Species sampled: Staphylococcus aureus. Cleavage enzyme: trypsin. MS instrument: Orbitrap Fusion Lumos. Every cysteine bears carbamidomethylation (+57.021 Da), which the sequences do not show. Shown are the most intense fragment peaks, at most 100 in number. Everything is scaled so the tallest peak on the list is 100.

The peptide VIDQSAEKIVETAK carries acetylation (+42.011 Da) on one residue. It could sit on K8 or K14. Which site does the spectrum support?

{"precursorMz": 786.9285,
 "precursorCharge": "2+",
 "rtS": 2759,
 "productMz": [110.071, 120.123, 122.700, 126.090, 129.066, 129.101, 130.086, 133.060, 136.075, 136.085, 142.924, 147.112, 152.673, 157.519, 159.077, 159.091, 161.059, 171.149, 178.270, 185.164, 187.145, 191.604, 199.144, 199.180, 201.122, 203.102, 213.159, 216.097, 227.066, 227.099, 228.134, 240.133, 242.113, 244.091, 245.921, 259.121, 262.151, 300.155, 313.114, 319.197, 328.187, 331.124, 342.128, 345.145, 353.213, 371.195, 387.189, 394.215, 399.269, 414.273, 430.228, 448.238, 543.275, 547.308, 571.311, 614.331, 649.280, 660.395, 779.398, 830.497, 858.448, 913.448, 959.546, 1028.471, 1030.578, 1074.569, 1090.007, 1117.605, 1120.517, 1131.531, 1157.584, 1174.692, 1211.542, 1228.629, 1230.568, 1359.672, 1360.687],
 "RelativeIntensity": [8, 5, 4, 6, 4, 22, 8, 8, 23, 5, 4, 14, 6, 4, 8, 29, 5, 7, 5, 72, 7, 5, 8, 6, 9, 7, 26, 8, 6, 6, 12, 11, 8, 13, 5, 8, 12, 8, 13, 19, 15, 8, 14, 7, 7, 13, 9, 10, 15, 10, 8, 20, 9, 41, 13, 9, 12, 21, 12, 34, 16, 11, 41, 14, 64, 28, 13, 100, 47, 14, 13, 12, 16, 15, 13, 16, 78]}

Looking at y4 at 448.238, y5 at 547.308 and y6 at 660.395, the match is with K8, not with K14. The modification is assigned to K8: VIDQSAEK(+42.01)IVETAK.

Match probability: 0.90
Peak labels:
| m/z | ion |
|---|---|
| 147.112 | y1 |
| 319.197 | y3 |
| 448.238 | y4 |
| 547.308 | y5 |
| 660.395 | y6 |
| 830.497 | y7 |
| 959.546 | y8 |
| 1030.578 | y9 |
| 1117.605 | y10 |
| 1360.687 | y12 |
| 213.159 | b2 |
| 328.187 | b3 |
| 543.275 | b5 |
| 129.101 | y1-H2O |
| 130.086 | y1-NH3 |
| 201.122 | y2-NH3 |
| 430.228 | y4-H2O |
| 1228.629 | y11-NH3 |
| 614.331 | y11-H2O++ |
| 185.164 | a2 |
| 159.077 | int SA |
| 216.097 | int QS |
| 244.091 | int DQ |
| 300.155 | int EK(+42.01) |
| 313.114 | int DQS-H2O |
| 331.124 | int DQS |
| 371.195 | int AEK(+42.01) |
| 126.090 | Imm-K(ac)-NH3 |